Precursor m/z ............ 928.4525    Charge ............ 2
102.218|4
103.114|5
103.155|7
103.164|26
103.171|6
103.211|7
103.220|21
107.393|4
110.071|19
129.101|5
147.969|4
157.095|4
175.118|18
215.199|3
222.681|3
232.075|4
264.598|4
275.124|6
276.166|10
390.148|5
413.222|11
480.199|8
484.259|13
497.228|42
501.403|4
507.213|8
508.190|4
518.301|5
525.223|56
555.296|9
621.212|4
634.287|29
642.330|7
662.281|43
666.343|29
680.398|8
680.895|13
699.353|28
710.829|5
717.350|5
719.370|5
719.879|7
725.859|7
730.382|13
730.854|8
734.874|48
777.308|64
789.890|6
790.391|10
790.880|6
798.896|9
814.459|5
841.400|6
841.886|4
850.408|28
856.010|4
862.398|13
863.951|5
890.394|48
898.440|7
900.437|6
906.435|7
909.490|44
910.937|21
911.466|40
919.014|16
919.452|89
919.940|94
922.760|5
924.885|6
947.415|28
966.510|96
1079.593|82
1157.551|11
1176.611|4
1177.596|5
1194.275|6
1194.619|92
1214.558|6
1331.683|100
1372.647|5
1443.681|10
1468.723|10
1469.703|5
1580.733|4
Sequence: GVCQHHDLGPLGSAAHTR
How sure: 0.99
Elemental formula: C77H122N28O24S; Theoretical neutral mass: 1854.8907 Da; Precursor mass error: -0.2 ppm; Matched intensity: 80%; From protein: Glycoside hydrolase family 2 sugar binding (Amuc_0290, B2UMS6); Protein positions: 468-485
Fragment ions: y1 (175.12), y2 (276.17), y3 (413.22), y4 (484.26), y5 (555.30), y6 (642.33), y7 (699.35), y9 (909.49), y10 (966.51), y11 (1079.59), y12 (1194.62), y13 (1331.68), y13++ (666.34), y14 (1468.72), y14++ (734.87), y15++ (798.90), y16++ (850.41), b2 (157.10), b5 (525.22), b6 (662.28), b7 (777.31), b8 (890.39), b9 (947.42), b11 (1157.55), b12 (1214.56), b14 (1372.65), b15 (1443.68), b16 (1580.73), b16++ (790.88), b17++ (841.40), y12-H2O (1176.61), y12-NH3 (1177.60), y14-H2O++ (725.86), y15-H2O++ (789.89), y15-NH3++ (790.39), y16-NH3++ (841.89), b5-H2O (507.21), b5-NH3 (508.19), a2 (129.10), a5 (497.23), a6 (634.29), a8 (862.40), precursor-H2O++ (919.45), precursor-NH3++ (919.94), internal CQ (232.08), internal HH (275.12), internal HHD (390.15), imm. H (110.07)

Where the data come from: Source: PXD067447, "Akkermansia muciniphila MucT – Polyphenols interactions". The specimen is from Akkermansia muciniphila ATCC BAA-835. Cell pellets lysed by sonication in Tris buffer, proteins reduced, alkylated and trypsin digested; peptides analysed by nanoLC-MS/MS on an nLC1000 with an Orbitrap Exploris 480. Sample details: strain: MucT (ATCC BAA-835); material: cells; medium: basal medium; treatment: vehicle control; time: 21 h. Proteins were digested with trypsin. Instrument: Orbitrap Exploris 480 (fragmentation by HCD).